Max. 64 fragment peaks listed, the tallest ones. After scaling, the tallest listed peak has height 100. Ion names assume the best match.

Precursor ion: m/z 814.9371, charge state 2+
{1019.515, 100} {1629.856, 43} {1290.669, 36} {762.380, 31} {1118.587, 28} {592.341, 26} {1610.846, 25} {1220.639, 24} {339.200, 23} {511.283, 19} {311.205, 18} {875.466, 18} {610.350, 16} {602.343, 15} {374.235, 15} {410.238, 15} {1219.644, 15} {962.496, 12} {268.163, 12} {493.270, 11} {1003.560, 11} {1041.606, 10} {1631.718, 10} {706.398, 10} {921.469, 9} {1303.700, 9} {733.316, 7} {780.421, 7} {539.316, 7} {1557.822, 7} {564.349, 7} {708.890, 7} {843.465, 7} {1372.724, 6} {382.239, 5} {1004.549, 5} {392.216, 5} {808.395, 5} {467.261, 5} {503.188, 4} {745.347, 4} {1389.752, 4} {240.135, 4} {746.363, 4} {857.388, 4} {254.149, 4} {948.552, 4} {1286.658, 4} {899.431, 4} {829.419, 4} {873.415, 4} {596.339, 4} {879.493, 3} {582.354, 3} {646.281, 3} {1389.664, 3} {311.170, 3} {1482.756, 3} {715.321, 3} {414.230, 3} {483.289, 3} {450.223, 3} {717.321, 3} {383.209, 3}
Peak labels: 1019.515 y9+ | 1290.669 y12+ | 762.380 y6+ | 1118.587 y10+ | 592.341 b7-H2O+ | 339.200 b4+ | 511.283 b6+ | 311.205 a4+ | 875.466 y7+ | 610.350 b7+ | 602.343 y5+ | 374.235 y3+ | 410.238 b5+ | 1219.644 y11+ | 962.496 y8+ | 268.163 int(PAV) | 493.270 b6-H2O+ | 539.316 int(PAVATV) | 1557.822 y15+ | 1372.724 y13-NH3+ | 503.188 int(C[+57.0215]DLN) | 745.347 y6-NH3+ | 1389.752 y13+ | 240.135 b3+ | 582.354 a7+ | 1482.756 b15+ | 483.289 a6+
Possible peptides: {"APAVATVGSIC[+57.0215]DLNLK": "99%"}
PTMs: carbamidomethylation on C11
Monoisotopic mass: 1627.8603 Da
Backbone bonds with an ion: 12 of 15
Protein's organism: Mus musculus
Stretches of unproven order: P2-A3, D12-L13, N14-L15

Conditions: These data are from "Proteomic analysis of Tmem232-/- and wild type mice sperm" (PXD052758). The sample is from Mus musculus. Sample conditions: material: sperm from caudal epididymis; time: 8 weeks old; multiplexed genotypes: Tmem232 knockout and wild type. Protease for the digest: trypsin. Which instrument? timsTOF Pro. Charge deconvolution was applied to those fragments whose charge was readable.